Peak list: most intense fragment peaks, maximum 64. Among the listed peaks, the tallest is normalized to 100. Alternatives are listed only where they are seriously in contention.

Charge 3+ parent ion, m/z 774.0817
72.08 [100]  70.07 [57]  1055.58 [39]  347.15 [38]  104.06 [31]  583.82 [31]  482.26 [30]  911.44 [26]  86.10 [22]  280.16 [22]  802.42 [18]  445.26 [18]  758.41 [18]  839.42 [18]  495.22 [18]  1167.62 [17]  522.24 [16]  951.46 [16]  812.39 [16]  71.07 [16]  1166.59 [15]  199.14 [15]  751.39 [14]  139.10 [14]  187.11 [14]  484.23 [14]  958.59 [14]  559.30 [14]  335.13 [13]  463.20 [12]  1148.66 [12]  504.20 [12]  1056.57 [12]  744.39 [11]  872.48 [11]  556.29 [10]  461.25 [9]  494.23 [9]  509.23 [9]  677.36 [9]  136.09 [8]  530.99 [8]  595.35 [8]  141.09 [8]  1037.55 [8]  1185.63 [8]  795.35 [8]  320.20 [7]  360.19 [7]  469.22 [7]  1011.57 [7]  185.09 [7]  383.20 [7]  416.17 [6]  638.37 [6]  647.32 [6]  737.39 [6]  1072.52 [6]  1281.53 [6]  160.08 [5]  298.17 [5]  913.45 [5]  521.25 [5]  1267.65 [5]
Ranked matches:
- GPLDSNVEVVVGVPSIYLTYAK (good)
Modified residues: none | Chemical formula: C107H170N24O33 | Calculated monoisotopic mass: 2319.2362 Da | Cleavages seen: 8 of 21 | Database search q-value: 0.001 | Source protein: Triosephosphate isomerase (Tpi, A4ZXC4) | Species: Apis mellifera | Measured neutral mass: 2319.223 Da | Residues the ladder does not order: G1-D4, S5-E8, V10-G12, P14-I16, T19-K22
Identified fragments: [(70.07, "immonium P"), (72.08, "immonium V"), (86.10, "immonium L/I"), (298.17, "y5^2"), (383.20, "b4"), (482.26, "y4"), (595.35, "y5"), (758.41, "y6"), (795.35, "b8-17"), (812.39, "b8"), (911.44, "b9"), (1037.55, "y9-18"), (1055.58, "y9"), (1056.57, "y9 M+1"), (1166.59, "b12")]

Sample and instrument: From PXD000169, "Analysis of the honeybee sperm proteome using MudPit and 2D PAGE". Sample organism: Apis mellifera. Semen from mature males pooled, sperm pelleted by repeated centrifugation in Hayes solution; trypsin digestion; MudPIT: strong cation exchange then C18 reverse-phase HPLC on Agilent QTOF; 2D PAGE spots on C18 with Agilent ion trap. Conditions of this sample: material: sperm; time: adult male, 2-3 weeks after emergence; method: MudPIT, strong cation exchange then C18, Agilent QTOF. Peptides were generated by digestion with trypsin.